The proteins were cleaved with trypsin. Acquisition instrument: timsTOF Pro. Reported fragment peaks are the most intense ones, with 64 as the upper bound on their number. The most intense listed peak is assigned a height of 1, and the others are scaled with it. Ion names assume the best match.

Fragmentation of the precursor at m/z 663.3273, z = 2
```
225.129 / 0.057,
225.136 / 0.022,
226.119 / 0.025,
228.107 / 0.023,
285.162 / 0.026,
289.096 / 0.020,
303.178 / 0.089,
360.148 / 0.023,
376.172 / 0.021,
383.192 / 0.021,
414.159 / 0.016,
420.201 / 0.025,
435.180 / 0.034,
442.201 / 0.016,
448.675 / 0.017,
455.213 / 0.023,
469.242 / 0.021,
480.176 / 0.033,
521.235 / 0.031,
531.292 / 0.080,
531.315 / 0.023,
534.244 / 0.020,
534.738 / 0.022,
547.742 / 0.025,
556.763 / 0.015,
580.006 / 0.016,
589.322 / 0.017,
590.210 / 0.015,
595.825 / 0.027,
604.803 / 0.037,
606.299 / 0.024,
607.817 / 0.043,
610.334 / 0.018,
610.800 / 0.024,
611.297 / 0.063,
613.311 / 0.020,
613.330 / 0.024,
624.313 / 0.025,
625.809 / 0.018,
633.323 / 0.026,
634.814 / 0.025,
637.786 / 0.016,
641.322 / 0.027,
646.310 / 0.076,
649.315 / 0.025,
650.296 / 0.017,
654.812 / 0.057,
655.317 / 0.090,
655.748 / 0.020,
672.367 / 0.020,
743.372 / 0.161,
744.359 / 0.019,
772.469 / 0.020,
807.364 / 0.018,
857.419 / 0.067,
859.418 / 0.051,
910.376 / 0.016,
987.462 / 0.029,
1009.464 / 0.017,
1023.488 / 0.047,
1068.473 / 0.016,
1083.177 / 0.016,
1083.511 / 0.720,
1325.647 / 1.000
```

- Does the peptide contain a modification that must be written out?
  No reportable modification.

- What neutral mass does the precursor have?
  1324.640 Da, calculated as (m/z − 1.00728) × 2.

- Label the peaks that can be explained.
  303.178 [y2 +QR]; 531.292 [y4 +LD]; 646.310 [y5 +D]; 743.372 [y6 +P]; 857.419 [y7 +N]; 1083.511 [y9 +PE]; 606.299 [y10^2 +K]; 469.242 [b4]; 1023.488 [b9]; 420.201 [y7-H2O^2]; 225.136 [b2-H2O]; 226.119 [b2-NH3]; 654.812 [precursor-NH3^2]; 1325.647 [precursor]; 655.317 [precursor-NH3^2+i]

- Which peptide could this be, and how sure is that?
  NKPENPDLDQR
Chance of being right: 0.99

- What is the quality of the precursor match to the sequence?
  Taking 663.3258 as the calculated m/z, the error equals +2.2 ppm.